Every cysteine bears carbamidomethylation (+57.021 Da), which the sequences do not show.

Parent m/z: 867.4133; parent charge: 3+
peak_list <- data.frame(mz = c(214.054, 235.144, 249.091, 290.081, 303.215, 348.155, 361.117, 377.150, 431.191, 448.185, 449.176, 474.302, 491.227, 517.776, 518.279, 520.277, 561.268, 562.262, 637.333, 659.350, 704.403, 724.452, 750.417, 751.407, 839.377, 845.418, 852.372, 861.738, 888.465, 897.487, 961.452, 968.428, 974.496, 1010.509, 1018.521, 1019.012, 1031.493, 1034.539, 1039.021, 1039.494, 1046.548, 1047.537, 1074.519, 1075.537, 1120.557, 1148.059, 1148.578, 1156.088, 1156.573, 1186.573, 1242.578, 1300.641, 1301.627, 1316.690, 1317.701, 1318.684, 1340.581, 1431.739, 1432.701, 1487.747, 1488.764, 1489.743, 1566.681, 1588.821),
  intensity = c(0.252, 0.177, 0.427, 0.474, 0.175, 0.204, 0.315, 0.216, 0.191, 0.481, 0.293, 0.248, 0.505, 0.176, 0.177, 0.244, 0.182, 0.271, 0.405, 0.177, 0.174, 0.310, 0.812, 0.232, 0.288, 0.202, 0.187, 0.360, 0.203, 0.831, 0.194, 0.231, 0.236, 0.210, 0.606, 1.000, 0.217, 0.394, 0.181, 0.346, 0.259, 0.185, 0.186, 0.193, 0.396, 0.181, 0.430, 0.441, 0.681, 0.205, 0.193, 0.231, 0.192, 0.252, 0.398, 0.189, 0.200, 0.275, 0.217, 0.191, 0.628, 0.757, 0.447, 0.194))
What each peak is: 290.08 is b2 | 361.12 is b3 | 517.78 is y8^2+ | 518.28 is y8^2+ 13C | 637.33 is y5 | 750.42 is y6 | 852.37 is b14^2+ | 861.74 is parent-17^3+ | 897.49 is y7 | 974.50 is y16^2+ | 1034.54 is y8 | 1039.02 is y17^2+ | 1120.56 is y18^2+ | 1148.58 is y9 | 1156.09 is y19^2+ | 1566.68 is b13
Suggested sequence: CQ[Deamidated]AYESNRESLLNHFLYEVAR
Assignment confidence: 90%
PTMs: deamidation on Q2
Calculated mass: 2599.2125 Da
Precursor mass error: +2.1 ppm
Matched intensity: 31%
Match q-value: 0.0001
Order taken from the database: C1-Q2, S6-L12, Y17-R21

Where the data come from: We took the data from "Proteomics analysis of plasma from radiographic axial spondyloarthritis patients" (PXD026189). Species of origin: Homo sapiens. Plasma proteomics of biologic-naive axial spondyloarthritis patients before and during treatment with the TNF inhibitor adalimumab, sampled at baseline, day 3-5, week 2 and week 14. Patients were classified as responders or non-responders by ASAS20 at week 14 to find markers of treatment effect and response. The sample: material: depleted plasma; treatment: adalimumab; clinical group: axial spondyloarthritis, non-responder. Proteins were cut into peptides with trypsin. The measurements were made on Q Exactive HF.